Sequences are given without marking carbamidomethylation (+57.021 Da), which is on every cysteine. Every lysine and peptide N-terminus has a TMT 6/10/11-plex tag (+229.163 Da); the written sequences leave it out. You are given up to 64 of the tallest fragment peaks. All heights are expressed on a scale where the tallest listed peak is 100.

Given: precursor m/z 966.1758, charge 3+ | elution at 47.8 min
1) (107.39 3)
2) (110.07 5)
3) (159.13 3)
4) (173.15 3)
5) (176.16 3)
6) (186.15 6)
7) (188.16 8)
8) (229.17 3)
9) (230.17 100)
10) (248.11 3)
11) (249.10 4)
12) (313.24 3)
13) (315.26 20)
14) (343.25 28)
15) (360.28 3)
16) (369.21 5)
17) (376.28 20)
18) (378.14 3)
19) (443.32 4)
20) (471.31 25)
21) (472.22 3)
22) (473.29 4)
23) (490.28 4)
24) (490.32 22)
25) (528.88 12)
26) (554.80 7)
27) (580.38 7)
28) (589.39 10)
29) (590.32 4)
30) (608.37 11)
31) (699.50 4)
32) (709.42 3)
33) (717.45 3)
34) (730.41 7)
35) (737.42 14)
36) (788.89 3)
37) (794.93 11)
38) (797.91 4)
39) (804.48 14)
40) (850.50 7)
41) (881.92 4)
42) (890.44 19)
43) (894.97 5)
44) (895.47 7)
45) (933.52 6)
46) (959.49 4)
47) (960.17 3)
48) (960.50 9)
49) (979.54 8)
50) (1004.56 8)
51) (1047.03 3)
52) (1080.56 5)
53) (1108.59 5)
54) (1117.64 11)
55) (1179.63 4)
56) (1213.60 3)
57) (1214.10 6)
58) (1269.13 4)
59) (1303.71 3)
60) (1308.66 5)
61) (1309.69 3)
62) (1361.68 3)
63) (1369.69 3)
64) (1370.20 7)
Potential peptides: {"IQHELEEAEERADIAESQVNK": "50%", "LQHELEEAEERADIAESQVNK": "50%"}
Mass alone cannot separate the I and L versions.
Fragment matches for the first candidate:
1) (107.39 3) "?"
2) (110.07 5) "immonium H"
3) (159.13 3) "?"
4) (173.15 3) "?"
5) (176.16 3) "?"
6) (186.15 6) "?"
7) (188.16 8) "?"
8) (229.17 3) "?"
9) (230.17 100) "cleaved tag"
10) (248.11 3) "?"
11) (249.10 4) "?"
12) (313.24 3) "?"
13) (315.26 20) "a1"
14) (343.25 28) "b1"
15) (360.28 3) "?"
16) (369.21 5) "b4(2+)"
17) (376.28 20) "y1"
18) (378.14 3) "?"
19) (443.32 4) "a2"
20) (471.31 25) "b2"
21) (472.22 3) "int ERAD"
22) (473.29 4) "y2-NH3"
23) (490.28 4) "b6(2+)"
24) (490.32 22) "y2"
25) (528.88 12) "?"
26) (554.80 7) "b7(2+)"
27) (580.38 7) "a3"
28) (589.39 10) "y3"
29) (590.32 4) "b8(2+)"
30) (608.37 11) "b3"
31) (699.50 4) "?"
32) (709.42 3) "a4"
33) (717.45 3) "y4"
34) (730.41 7) "y11(2+)"
35) (737.42 14) "b4"
36) (788.89 3) "b11-NH3(2+)"
37) (794.93 11) "y12(2+)"
38) (797.91 4) "?"
39) (804.48 14) "y5"
40) (850.50 7) "b5"
41) (881.92 4) "b13-NH3(2+)"
42) (890.44 19) "b13(2+)"
43) (894.97 5) "y14(2+)"
44) (895.47 7) "y14(2+) iso1"
45) (933.52 6) "y6"
46) (959.49 4) "y15(2+)"
47) (960.17 3) "prec-H2O(3+)"
48) (960.50 9) "prec-NH3(3+)"
49) (979.54 8) "b6"
50) (1004.56 8) "y7"
51) (1047.03 3) "b16(2+)"
52) (1080.56 5) "y17(2+)"
53) (1108.59 5) "b7"
54) (1117.64 11) "y8"
55) (1179.63 4) "b8"
56) (1213.60 3) "y19(2+)"
57) (1214.10 6) "y19(2+) iso1"
58) (1269.13 4) "y20-NH3(2+)"
59) (1303.71 3) "y10"
60) (1308.66 5) "b9"
61) (1309.69 3) "?"
62) (1361.68 3) "?"
63) (1369.69 3) "?"
64) (1370.20 7) "?"

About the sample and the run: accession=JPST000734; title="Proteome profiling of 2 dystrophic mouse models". Sample source (organism): Mus musculus. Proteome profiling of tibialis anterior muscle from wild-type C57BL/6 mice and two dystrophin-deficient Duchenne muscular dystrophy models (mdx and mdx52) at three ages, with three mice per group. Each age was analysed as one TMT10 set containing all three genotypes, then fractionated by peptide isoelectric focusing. Sample details: strain: C57BL/6 background; material: tibialis anterior muscle; health: mixed: healthy and Duchenne muscular dystrophy models; time: 16 weeks of age; multiplexed genotypes: wild type, mdx, mdx52 (3 mice each); fraction: IEF fraction 39. Cleavage enzyme: trypsin. Which instrument and fragmentation? Q Exactive and HCD.